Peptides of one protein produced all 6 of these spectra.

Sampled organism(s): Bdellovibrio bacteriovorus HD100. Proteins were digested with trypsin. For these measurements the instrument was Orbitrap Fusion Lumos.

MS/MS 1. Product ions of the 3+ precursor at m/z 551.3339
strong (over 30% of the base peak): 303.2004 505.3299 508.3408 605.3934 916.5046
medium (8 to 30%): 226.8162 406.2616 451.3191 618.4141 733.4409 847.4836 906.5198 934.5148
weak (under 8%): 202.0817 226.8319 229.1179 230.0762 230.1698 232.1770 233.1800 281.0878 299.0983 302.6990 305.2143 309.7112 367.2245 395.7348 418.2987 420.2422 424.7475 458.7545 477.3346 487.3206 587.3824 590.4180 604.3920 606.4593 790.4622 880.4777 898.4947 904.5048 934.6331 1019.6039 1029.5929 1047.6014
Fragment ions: 451.32 y1, 508.34 y2, 605.39 y3, 303.20 y3^2, 406.26 b1, 505.33 b2, 618.41 b3, 733.44 b4, 790.46 b5, 847.48 b6, 934.51 b7, 1047.60 b8, 587.38 y3-H2O, 487.32 b2-H2O, 916.50 b7-H2O, 1029.59 b8-H2O, 477.33 a2, 590.42 a3, 906.52 a7, 1019.60 a8, 202.08 internal-GGS, 229.12 internal-LD, 230.08 internal-DGG, 305.21 cleaved tag
Possible identities:
- [TMTpro]-TVLDGGSLPGK[TMTpro], probability 0.99

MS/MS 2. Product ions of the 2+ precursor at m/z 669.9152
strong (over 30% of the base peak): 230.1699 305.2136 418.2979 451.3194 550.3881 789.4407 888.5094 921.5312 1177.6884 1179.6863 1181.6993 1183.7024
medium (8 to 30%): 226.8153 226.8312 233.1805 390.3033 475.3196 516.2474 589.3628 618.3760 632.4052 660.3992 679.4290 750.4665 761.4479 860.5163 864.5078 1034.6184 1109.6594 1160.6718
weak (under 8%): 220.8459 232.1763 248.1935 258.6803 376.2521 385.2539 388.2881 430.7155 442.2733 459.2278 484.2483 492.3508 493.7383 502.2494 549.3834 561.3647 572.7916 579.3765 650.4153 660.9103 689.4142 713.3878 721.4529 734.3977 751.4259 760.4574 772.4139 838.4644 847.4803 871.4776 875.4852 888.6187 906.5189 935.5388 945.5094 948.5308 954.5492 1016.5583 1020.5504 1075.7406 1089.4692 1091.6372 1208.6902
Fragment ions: 451.32 y1, 550.39 y2, 679.43 y3, 750.47 y4, 864.51 y5, 921.53 y6, 418.30 b1, 475.32 b2, 589.36 b3, 660.40 b4, 789.44 b5, 888.51 b6, 847.48 y5-NH3, 772.41 b5-NH3, 871.48 b6-NH3, 390.30 a1, 561.36 a3, 632.41 a4, 761.45 a5, 860.52 a6, 660.91 precursor-H2O^2, 305.21 cleaved tag
Possible identities:
- [TMTpro]-LGNAEVK[TMTpro], probability 0.99

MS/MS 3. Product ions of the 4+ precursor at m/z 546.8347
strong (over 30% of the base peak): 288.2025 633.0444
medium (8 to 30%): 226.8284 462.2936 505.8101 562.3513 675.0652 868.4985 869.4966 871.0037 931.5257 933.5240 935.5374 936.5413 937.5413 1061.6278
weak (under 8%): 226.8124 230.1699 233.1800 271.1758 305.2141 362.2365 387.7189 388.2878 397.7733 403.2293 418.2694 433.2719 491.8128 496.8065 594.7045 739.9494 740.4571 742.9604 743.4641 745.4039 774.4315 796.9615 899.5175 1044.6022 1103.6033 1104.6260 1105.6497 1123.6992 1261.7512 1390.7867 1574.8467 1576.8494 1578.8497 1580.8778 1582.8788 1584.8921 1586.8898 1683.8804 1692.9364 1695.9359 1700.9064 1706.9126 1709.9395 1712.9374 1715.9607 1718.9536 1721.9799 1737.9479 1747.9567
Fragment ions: 288.20 y2, 403.23 y3, 418.27 y4^2, 1061.63 y6, 1261.75 y8, 1390.79 y9, 362.24 b1, 397.77 b2^2, 462.29 b3^2, 505.81 b4^2, 1123.70 b5, 562.35 b5^2, 594.70 b8^3, 633.04 b9^3, 271.18 y2-NH3, 1044.60 y6-NH3, 496.81 b4-H2O^2, 774.43 internal-PEK[TMTpro]D, 305.21 cleaved tag
Possible identities:
- [TMTpro]-GK[TMTpro]ESLPEK[TMTpro]DLR, probability 0.99

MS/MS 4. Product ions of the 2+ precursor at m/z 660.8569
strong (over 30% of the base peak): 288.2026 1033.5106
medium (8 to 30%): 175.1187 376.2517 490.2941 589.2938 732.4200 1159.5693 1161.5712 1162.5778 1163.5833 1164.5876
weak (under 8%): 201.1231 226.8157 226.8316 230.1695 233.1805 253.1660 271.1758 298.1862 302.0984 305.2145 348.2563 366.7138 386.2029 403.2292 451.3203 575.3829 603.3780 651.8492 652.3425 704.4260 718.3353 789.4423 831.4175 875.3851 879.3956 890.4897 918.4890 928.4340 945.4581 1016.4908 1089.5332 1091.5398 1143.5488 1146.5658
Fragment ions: 175.12 y1, 288.20 y2, 403.23 y3, 589.29 y5, 718.34 y6, 831.42 y7, 945.46 y8, 376.25 b1, 490.29 b2, 603.38 b3, 732.42 b4, 789.44 b5, 918.49 b6, 1033.51 b7, 271.18 y2-NH3, 386.20 y3-NH3, 928.43 y8-NH3, 1016.49 b7-NH3, 348.26 a1, 575.38 a3, 704.43 a4, 890.49 a6, 651.85 precursor-H2O^2, 652.34 precursor-NH3^2, 302.10 internal-GED, 305.21 cleaved tag
Possible identities:
- [TMTpro]-ANLEGEDIR, probability 0.99

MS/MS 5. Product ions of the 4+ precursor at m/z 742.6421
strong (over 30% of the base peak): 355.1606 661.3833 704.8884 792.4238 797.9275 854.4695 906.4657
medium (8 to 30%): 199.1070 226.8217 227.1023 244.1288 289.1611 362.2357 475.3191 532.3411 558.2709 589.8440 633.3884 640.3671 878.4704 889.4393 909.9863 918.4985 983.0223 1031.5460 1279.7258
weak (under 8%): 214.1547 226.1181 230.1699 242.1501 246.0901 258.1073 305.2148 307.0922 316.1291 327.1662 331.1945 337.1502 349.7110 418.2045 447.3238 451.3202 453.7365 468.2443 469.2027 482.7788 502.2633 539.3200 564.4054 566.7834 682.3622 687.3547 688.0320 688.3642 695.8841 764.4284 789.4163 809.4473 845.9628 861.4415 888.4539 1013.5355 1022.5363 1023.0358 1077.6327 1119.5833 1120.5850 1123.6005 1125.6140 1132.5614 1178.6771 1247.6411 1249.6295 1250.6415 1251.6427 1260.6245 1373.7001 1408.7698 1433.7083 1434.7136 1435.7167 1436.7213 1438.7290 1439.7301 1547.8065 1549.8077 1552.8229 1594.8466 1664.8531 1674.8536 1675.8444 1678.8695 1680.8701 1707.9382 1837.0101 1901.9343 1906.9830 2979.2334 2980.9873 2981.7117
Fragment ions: 289.16 y2, 418.20 y3, 482.78 y5^2, 1077.63 y6, 539.32 y6^2, 1178.68 y7, 589.84 y7^2, 1279.73 y8, 640.37 y8^2, 1408.77 y9, 704.89 y9^2, 1594.85 y10, 797.93 y10^2, 1707.94 y11, 854.47 y11^2, 918.50 y12^2, 983.02 y13^2, 1031.55 y14^2, 688.03 y14^3, 362.24 b1, 475.32 b2, 532.34 b3, 661.38 b4, 792.42 b5, 906.47 b6, 1132.56 b8, 1260.62 b9, 1373.70 b10, 695.88 y9-H2O^2, 789.42 y10-NH3^2, 845.96 y11-NH3^2, 909.99 y12-NH3^2, 1022.54 y14-H2O^2, 1023.04 y14-NH3^2, 888.45 b6-H2O, 889.44 b6-NH3, 447.32 a2, 633.39 a4, 764.43 a5, 878.47 a6, 199.11 internal-PE-CO, 214.15 internal-QL-CO, 227.10 internal-PE, 242.15 internal-QL, 246.09 internal-MN, 258.11 internal-EQ, 316.13 internal-WE, 337.15 internal-PEQ-H2O, 355.16 internal-PEQ, 468.24 internal-PEQL, 469.20 internal-NPEQ, 305.21 cleaved tag, 688.36 y14^3 isotope
Possible identities:
- [TMTpro]-GLGEMNPEQLWETTLNK[TMTpro]ENR, probability 0.99

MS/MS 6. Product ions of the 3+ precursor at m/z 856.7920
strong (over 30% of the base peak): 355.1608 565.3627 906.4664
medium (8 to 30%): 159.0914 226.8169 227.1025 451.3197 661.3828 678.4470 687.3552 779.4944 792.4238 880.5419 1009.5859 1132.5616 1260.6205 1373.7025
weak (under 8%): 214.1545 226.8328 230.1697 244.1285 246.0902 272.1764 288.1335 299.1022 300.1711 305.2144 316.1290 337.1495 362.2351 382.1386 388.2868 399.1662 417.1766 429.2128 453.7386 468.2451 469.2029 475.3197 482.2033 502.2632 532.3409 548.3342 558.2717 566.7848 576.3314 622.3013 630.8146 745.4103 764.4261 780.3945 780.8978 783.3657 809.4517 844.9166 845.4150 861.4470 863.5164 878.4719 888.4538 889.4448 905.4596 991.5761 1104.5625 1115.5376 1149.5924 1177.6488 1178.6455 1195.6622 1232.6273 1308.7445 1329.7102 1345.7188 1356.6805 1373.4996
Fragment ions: 451.32 y1, 565.36 y2, 678.45 y3, 779.49 y4, 880.54 y5, 1009.59 y6, 1195.66 y7, 1308.74 y8, 362.24 b1, 475.32 b2, 532.34 b3, 661.38 b4, 792.42 b5, 906.47 b6, 1132.56 b8, 1260.62 b9, 1373.70 b10, 548.33 y2-NH3, 863.52 y5-NH3, 991.58 y6-H2O, 1177.65 y7-H2O, 1178.65 y7-NH3, 888.45 b6-H2O, 889.44 b6-NH3, 1115.54 b8-NH3, 1356.68 b10-NH3, 764.43 a5, 878.47 a6, 1104.56 a8, 1232.63 a9, 227.10 internal-PE, 246.09 internal-MN, 272.18 internal-LW-CO, 288.13 internal-WE-CO, 300.17 internal-LW, 316.13 internal-WE, 337.15 internal-PEQ-H2O, 355.16 internal-PEQ, 399.17 internal-WET-H2O, 417.18 internal-WET, 429.21 internal-LWE, 468.25 internal-PEQL, 469.20 internal-NPEQ, 783.37 internal-PEQLWE, 159.09 imm(W), 305.21 cleaved tag
Possible identities:
- [TMTpro]-GLGEMNPEQLWETTLNK[TMTpro], probability 0.99

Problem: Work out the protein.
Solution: DNA gyrase subunit B (gyrB, Q6MRR8).

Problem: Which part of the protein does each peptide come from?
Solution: ANLEGEDIR (312-320), LGNAEVK (344-350), TVLDGGSLPGK (400-410), GKESLPEKDLR (572-582), GLGEMNPEQLWETTLNK (743-759), GLGEMNPEQLWETTLNKENR (743-762).

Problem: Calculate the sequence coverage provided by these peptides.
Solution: They cover 58 of 806 residues (7%).